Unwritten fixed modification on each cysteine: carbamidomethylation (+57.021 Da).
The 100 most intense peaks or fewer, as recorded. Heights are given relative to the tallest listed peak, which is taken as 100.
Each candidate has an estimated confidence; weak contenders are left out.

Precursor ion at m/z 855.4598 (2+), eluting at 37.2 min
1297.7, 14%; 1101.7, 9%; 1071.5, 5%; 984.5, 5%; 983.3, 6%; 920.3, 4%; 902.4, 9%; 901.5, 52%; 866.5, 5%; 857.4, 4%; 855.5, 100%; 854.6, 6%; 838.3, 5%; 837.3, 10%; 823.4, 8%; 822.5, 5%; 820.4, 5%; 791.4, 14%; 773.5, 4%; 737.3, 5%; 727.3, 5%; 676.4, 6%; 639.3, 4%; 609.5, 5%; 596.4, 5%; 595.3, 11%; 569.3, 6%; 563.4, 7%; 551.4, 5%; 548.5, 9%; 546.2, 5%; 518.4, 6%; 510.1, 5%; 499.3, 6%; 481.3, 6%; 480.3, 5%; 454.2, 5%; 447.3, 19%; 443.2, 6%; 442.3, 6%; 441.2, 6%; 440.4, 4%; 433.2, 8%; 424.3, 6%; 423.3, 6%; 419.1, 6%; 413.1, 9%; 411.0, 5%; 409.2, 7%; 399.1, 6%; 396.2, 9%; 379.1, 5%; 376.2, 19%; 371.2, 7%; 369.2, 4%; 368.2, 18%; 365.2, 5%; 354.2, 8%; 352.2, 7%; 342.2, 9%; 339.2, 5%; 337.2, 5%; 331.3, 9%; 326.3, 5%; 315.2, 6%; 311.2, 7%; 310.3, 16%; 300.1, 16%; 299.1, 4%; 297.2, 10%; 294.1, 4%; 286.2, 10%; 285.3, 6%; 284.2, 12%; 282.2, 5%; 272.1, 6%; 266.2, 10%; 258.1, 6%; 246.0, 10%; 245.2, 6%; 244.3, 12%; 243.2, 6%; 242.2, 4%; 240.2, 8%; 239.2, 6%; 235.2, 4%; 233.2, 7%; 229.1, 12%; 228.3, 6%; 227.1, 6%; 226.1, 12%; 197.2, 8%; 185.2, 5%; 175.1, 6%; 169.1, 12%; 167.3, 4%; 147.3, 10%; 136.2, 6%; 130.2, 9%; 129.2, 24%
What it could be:
1) LGGNAPVSIPQQSQSVK: 99%
Calculated mass: 1708.9108 Da
Mass error: -3.4 ppm
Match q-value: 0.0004
Species: Homo sapiens
Measured neutral mass: 1708.905 Da
Termini: one end was not made by the enzyme
Order not fixed by the main ion series: L1-N4, S8-I9, P10-Q11, S13-S15
Ion assignments:
mz,ion
129.2,y1-H2O
147.3,y1
229.1,y2-NH3
246.0,y2
315.2,y3-H2O
342.2,b4
396.2,b5-NH3
413.1,b5
510.1,b6
548.5,y5
551.4,y10++
609.5,b7
676.4,y6
791.4,b9-H2O
901.5,y8
902.4,y8 isotope
1101.7,y10
1297.7,y12

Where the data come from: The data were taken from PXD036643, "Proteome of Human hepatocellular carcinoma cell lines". The origin of the sample is Homo sapiens. The sample: run type: fraction series; strain: HCCLM3; material: cultured cells; health: hepatocellular carcinoma; medium: DMEM with 10% fetal bovine serum; extract: whole-cell lysate tryptic peptides, high-pH reversed-phase fractionated; fraction: 4. Cleaved with trypsin. Setup: Q Exactive HF, HCD. Low-resolution MS/MS; allow 0.5 m/z on fragment masses.